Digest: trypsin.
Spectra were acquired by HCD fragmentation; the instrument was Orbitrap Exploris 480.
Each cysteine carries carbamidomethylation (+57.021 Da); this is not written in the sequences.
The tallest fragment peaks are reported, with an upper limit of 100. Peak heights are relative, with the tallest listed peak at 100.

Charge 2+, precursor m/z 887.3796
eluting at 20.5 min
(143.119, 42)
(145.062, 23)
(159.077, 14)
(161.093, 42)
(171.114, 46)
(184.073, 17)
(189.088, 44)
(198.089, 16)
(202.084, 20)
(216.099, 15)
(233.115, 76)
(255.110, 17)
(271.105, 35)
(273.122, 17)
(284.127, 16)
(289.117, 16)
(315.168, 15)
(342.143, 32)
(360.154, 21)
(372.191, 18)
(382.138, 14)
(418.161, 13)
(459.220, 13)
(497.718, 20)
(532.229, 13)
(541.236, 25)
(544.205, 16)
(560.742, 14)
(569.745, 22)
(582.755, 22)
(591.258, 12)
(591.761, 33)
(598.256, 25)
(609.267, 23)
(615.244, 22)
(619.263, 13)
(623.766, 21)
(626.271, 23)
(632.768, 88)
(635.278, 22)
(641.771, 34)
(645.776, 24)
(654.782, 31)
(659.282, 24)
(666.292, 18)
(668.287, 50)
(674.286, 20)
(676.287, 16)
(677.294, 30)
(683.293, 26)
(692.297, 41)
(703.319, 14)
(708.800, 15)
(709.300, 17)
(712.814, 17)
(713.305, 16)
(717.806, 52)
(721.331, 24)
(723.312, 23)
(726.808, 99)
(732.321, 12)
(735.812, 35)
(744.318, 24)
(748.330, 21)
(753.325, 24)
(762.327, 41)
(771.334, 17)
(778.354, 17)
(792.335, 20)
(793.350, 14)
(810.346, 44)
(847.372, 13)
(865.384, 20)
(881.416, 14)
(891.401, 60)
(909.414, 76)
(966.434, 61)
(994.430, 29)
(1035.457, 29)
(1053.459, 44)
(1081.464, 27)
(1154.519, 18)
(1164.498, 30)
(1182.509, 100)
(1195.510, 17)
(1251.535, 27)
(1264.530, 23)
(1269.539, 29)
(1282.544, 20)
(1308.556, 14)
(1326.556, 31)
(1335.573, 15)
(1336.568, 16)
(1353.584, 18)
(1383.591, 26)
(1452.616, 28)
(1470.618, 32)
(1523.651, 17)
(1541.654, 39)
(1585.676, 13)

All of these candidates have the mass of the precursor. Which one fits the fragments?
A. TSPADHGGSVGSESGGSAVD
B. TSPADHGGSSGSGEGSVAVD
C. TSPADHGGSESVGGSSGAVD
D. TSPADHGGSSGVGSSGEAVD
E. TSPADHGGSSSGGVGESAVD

Option A. Matched b and y ion counts: 23 for A, 13 for B, 16 for C, 14 for D and 15 for E.

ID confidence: secure
Fragment annotation: 143.119 = int. AV-CO, 145.062 = int. GS, 159.077 = int. SA, 161.093 = a2, 171.114 = int. AV, 184.073 = int. GGS-H2O, 189.088 = b2, 198.089 = int. GSA-H2O, 202.084 = int. GGS, 216.099 = int. GSA, 233.115 = y2, 273.122 = int. GGSA, 284.127 = int. PAD, 289.117 = int. SGGS, 315.168 = int. GSAV, 582.755 = b13-H2O 2+, 591.258 = b6-H2O, 591.761 = b13 2+, 609.267 = b6, 626.271 = b14-H2O 2+, 635.278 = b14 2+, 654.782 = b15-H2O 2+, 666.292 = b7, 683.293 = b16-H2O 2+, 692.297 = b16 2+, 709.300 = y16 2+, 723.312 = b8, 726.808 = b17-H2O 2+, 735.812 = b17 2+, 762.327 = b18-H2O 2+, 771.334 = b18 2+, 792.335 = b9-H2O, 793.350 = y18 2+, 810.346 = b9, 881.416 = a10, 891.401 = b10-H2O, 909.414 = b10, 966.434 = b11, 1035.457 = b12-H2O, 1053.459 = b12, 1154.519 = a13, 1164.498 = b13-H2O, 1182.509 = b13, 1251.535 = b14-H2O, 1269.539 = b14, 1308.556 = b15-H2O, 1326.556 = b15, 1383.591 = b16, 1452.616 = b17-H2O, 1470.618 = b17, 1523.651 = b18-H2O, 1541.654 = b18, 1585.676 = y18